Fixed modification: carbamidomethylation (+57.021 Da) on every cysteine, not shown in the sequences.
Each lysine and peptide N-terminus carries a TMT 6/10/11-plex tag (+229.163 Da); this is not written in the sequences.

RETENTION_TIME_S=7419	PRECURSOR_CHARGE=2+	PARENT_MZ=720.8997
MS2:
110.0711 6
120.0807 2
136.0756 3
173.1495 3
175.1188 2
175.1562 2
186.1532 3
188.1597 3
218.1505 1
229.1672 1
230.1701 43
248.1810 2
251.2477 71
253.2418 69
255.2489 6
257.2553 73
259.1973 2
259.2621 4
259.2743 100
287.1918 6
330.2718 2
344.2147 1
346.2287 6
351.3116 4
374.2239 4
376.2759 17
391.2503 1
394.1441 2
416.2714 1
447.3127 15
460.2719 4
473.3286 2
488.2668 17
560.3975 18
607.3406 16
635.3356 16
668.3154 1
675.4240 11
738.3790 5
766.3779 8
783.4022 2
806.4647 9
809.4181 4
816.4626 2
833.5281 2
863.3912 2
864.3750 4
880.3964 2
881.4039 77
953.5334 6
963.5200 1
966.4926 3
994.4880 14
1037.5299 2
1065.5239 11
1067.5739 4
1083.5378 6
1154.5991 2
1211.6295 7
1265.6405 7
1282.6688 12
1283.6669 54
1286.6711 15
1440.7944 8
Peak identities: {"imm F": 120.08, "tag ion": 230.17, "a1+": 259.20, "b1+": 287.19, "a2+": 346.23, "b2+": 374.22, "y1+": 376.28, "internal-FMD": 394.14, "y2+": 447.31, "a3+": 460.27, "b3+": 488.27, "y3+": 560.40, "a4+": 607.34, "b4+": 635.34, "y4+": 675.42, "a5+": 738.38, "b5+": 766.38, "y5+": 806.46, "b6-H2O+": 863.39, "b6-NH3+": 864.38, "b6+": 881.40, "y6+": 953.53, "a7+": 966.49, "b7+": 994.49, "a8+": 1037.53, "b8+": 1065.52, "y7+": 1067.57, "y8+": 1154.60, "prec+": 1440.79}
Proposed sequence: GSNFMDIAK
Estimated probability: 0.99
Close rivals: none in contention
Elemental formula: C58[13C]8H107N13[15N]2O18S
Explained intensity: 41%
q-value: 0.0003
Protein: Solute carrier family 25 (Mitochondrial phosphate transporter), member 3 (MGAL_10B006256, A0A8B6FIW7)
Precursor neutral mass: 1439.785 Da
Order taken from the database: none

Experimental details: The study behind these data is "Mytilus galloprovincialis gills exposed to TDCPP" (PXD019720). Biological source: Mytilus galloprovincialis. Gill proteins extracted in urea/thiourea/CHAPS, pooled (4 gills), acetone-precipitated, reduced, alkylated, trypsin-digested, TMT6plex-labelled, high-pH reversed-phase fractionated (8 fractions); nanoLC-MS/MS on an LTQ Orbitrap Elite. Sample conditions: run type: fraction series; material: gills; mixed conditions: control, solvent control (acetone) and TDCPP 10 µg/L at 7 and 28 days; extract: high pH reversed-phase peptide fraction; fraction: fraction 6. Proteins were proteolysed with trypsin. What were the spectra measured on? LTQ Orbitrap Elite.